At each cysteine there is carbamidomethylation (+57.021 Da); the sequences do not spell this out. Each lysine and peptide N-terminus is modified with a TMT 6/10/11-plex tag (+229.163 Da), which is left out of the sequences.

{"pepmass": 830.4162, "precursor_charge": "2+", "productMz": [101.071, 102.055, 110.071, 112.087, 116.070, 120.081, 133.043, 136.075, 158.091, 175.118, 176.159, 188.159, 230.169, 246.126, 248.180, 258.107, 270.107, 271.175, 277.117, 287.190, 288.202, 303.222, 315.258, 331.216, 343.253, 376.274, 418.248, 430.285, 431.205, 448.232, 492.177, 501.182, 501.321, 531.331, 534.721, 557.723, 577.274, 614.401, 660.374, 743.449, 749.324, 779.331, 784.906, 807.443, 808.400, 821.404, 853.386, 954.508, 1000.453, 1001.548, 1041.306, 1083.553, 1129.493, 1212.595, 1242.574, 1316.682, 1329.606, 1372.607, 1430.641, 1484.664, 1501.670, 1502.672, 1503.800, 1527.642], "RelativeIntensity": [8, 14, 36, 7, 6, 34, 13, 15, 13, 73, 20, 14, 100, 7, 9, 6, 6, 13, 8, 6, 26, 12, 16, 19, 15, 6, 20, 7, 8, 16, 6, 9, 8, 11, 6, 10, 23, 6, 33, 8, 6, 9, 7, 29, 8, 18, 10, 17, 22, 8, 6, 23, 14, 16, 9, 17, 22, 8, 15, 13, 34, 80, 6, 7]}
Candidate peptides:
1. TSLEFFEECLR: very strong, 99%
Chemical formula: C71[13C]4H115N16[15N]O23S; Explained intensity: 58%; Protein match: Uncharacterized protein (NEMVEDRAFT_v1g223229, A7T734); Precursor neutral mass: 1658.818 Da
Ions assigned:
230.169: cleaved tag
175.118: y1
120.081: imm F
660.374: b4
807.443: b5
288.202: y2
577.274: y4
1083.553: b7
1000.453: y7
1329.606: y10
418.248: b2
331.216: b1
821.404: precursor-H2O^2
954.508: b6
448.232: y3
1212.595: b8
102.055: imm E
1129.493: y8
158.091: y1-NH3
271.175: y2-NH3
133.043: imm C(cam)
303.222: a1
531.331: b3
853.386: y6
1242.574: y9
431.205: y3-NH3
277.117: internal EF
112.087: imm R-NH3

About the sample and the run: Sample organism: Nematostella vectensis. Sample details: material: decellularized mesoglea (extracellular matrix). Digestion of the proteins employed trypsin. Note that the instrument was Q Exactive.